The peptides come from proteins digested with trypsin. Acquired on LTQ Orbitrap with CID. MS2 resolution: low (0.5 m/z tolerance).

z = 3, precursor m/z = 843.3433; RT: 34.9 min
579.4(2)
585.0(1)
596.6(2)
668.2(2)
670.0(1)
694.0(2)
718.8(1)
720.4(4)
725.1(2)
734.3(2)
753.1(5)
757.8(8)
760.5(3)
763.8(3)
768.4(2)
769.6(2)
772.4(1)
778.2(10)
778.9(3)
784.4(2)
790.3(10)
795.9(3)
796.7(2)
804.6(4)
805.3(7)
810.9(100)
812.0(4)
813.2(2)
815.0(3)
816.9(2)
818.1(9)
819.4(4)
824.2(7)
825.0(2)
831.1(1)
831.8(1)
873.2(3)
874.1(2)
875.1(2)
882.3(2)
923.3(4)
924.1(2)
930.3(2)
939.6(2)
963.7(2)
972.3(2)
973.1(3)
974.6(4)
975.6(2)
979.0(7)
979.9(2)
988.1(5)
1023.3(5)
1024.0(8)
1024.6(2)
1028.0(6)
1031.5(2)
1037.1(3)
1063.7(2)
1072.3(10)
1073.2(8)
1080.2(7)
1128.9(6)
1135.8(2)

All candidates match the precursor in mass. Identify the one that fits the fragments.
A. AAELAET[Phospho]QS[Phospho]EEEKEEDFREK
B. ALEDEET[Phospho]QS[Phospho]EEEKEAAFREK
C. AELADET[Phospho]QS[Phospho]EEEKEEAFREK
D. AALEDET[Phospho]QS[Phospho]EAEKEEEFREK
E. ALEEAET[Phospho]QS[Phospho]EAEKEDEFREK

Option A.

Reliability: secure
Peak assignments:
y18-H2O+++ or y18-NH3+++ 790.3
y6-H2O+ 805.3
precursor-H3PO4+++ 810.9
y12++ 818.1
y14-H3PO4++ 923.3
y14++ 972.3
y15-H3PO4++ 988.1
y15++ 1037.1
y16++ 1072.3
y17++ 1128.9